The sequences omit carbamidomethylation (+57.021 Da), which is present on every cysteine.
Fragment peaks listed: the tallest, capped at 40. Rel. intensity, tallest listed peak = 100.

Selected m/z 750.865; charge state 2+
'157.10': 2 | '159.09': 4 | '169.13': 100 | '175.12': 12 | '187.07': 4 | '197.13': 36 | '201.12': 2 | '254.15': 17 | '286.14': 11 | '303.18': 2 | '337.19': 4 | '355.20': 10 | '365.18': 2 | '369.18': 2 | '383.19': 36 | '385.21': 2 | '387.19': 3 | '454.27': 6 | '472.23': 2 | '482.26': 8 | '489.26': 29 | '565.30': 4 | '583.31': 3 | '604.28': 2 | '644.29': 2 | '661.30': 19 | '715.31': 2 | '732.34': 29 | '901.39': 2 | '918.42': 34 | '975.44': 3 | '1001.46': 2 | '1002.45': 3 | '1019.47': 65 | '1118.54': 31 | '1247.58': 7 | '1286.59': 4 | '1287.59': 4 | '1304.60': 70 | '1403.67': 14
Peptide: PVGEVTWAGDWQR (99%)
Molecular formula: C68H97N19O20
Calculated mass: 1499.7157 Da
Backbone bonds with an ion: 12 of 12
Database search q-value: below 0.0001
Taxon: Fervidobacterium pennivorans
Observed mass: 1499.715 Da
Termini: one end was not made by the enzyme
Ions assigned:
internal-VG	157.10
imm. W	159.09
a2	169.13
y1	175.12
internal-GE	187.07
b2	197.13
internal-VT	201.12
b3	254.15
internal-VGE	286.14
y2	303.18
a4	355.20
b4-H2O	365.18
b4	383.19
internal-VGEV	385.21
internal-GEVT	387.19
a5	454.27
y3-NH3	472.23
b5	482.26
y3	489.26
b6-H2O	565.30
b6	583.31
y4	604.28
y5	661.30
y6-NH3	715.31
y6	732.34
y7-NH3	901.39
y7	918.42
y8-H2O	1001.46
y8-NH3	1002.45
y8	1019.47
y9	1118.54
y10	1247.58
y11-H2O	1286.59
y11-H2O iso1	1287.59
y11	1304.60
y12	1403.67

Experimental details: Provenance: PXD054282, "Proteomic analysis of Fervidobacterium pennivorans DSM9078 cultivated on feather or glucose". Taxonomy: Fervidobacterium pennivorans DSM 9078. Recorded for this sample: strain: DSM 9078; genome: CP003260. Protein cleavage by trypsin. Data were collected on Orbitrap Exploris 480.